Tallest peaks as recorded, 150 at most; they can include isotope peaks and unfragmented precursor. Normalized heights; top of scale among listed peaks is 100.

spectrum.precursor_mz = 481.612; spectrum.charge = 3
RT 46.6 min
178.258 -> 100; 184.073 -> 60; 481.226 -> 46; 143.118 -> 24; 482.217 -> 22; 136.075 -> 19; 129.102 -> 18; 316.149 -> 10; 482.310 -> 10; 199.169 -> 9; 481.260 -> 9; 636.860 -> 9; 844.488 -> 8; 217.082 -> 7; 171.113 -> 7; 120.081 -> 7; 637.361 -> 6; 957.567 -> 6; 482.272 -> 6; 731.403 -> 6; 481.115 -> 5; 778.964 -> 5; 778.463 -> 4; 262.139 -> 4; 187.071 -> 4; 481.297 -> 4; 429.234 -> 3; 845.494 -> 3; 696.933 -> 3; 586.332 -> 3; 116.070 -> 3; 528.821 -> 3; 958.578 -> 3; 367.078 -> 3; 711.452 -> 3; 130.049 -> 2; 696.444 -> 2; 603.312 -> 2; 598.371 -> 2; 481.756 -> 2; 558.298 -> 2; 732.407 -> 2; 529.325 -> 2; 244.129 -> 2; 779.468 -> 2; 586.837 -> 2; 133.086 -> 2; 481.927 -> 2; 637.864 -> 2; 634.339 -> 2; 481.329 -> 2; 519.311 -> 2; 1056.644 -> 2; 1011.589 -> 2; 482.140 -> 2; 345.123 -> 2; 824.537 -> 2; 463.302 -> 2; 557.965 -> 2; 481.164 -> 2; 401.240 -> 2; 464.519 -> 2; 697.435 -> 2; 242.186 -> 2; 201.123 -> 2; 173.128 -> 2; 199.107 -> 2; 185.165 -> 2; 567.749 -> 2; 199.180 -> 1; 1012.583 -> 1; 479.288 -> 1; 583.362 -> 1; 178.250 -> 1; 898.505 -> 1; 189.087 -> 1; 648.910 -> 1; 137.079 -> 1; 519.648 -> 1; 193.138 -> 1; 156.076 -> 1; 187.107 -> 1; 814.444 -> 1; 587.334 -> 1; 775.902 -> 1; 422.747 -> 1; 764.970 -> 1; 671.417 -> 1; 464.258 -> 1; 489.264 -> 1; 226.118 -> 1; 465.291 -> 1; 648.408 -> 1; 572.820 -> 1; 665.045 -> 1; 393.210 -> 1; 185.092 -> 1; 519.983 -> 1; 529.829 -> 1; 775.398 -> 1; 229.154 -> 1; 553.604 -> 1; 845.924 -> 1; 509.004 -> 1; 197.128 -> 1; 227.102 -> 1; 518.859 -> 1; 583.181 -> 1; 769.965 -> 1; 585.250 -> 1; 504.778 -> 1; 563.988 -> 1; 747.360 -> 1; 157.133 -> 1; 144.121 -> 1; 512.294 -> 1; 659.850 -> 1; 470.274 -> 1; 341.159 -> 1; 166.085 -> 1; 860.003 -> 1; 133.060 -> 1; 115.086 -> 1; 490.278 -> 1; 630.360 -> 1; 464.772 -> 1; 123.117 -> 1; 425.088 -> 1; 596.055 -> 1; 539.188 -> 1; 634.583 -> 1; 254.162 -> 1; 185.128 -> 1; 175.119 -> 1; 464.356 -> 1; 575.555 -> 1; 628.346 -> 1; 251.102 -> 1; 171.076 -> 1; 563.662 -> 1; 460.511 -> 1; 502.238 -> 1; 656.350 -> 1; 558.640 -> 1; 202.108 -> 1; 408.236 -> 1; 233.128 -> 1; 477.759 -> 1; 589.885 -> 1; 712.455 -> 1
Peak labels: a(2) 143.118, a(2) iso1 144.121, b(2) 171.113, y(2)-H2O 244.129, y(2) 262.139, internal VTD 316.149, y(7)^2 422.747, internal TDVI 429.234, internal IKNN 470.274, y(8)^2 479.288, y(4) 489.264, y(9)^2 528.821, y(9)^2 iso1 529.325, y(9)^2 iso2 529.829, y(10)^2 586.332, y(10)^2 iso1 586.837, y(10)^2 iso2 587.334, y(5) 603.312, y(11)-NH3^2 628.346, y(11)^2 636.860, y(11)^2 iso1 637.361, y(11)^2 iso2 637.864, y(6) 731.403, y(6) iso1 732.407, y(7) 844.488, y(7) iso1 845.494, y(8) 957.567, y(8) iso1 958.578, y(9) 1056.644
Interpretation: AVTDVIIKNNLKD
Match confidence: 99%
Other possibilities: none close
Chemical formula: C63H111N17O21; Monoisotopic mass: 1441.8140 Da; Intensity explained: 20%; Bond coverage: 9 of 12; Observed mass: 1441.814 Da; Stretches of unproven order: A1-V2, N10-L11, K12-D13

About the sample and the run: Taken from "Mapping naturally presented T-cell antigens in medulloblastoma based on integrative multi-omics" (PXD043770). In terms of species, the sample is from Homo sapiens. Experimental condition: material: brain tumor tissue; clinical group: medulloblastoma; extract: HLA class II immunoprecipitation (Tü39 and L243). Peptides analyzed as is, no protease digest. The measurements used Orbitrap Fusion Lumos as the mass spectrometer and HCD for fragmentation.